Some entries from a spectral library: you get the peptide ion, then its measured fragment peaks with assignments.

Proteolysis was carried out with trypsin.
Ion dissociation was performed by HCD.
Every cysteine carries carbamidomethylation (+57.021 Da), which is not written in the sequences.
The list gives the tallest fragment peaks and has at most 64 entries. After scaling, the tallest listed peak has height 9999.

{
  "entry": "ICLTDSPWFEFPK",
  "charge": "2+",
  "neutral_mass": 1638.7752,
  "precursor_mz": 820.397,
  "peaks": [[120.081, 7514, "imm. F"], [129.103, 2585, "y1-18"], [130.086, 1811, "y1-17"], [131.118, 4050], [133.043, 1738, "imm. C(cam)"], [136.076, 4565], [147.113, 2383, "y1"], [157.097, 865, "internal SP-28"], [157.134, 1900], [159.092, 2795, "imm. W"], [171.113, 964], [173.129, 1399], [175.119, 3042], [183.113, 2279], [183.150, 1244], [185.093, 893, "internal SP"], [185.166, 1922], [187.145, 1095, "internal LT-28"], [200.103, 1262], [201.124, 2158], [212.103, 991], [213.160, 1345], [215.139, 1304, "internal LT"], [221.129, 1836], [226.120, 1097], [242.150, 1005], [243.135, 1163], [244.166, 6215, "y2"], [246.128, 5512, "a2"], [249.125, 1337], [257.096, 1875], [274.122, 9999, "b2"], [284.138, 1252, "internal PW"], [296.197, 1595], [312.157, 1250], [375.169, 1055, "internal CLT"], [391.235, 2815, "y3"], [431.207, 1243, "internal PWF"], [488.253, 912, "b4"], [520.276, 1268, "y4"], [560.250, 2121, "internal PWFE"], [561.243, 859], [646.348, 1367], [653.218, 844], [667.344, 1783, "y5"], [679.325, 925], [707.326, 1135], [794.374, 1163], [863.360, 864], [872.407, 1189], [873.479, 2298], [931.433, 1263], [950.470, 2927, "y7"], [959.501, 1177], [1029.560, 1065], [1037.502, 3120, "y8"], [1143.607, 1241], [1144.628, 1368], [1152.531, 2785, "y9"], [1228.663, 960], [1229.663, 1092], [1253.587, 4480, "y10"], [1366.643, 3554, "y11"], [1367.674, 2176]]
}
Confidence in the match: confident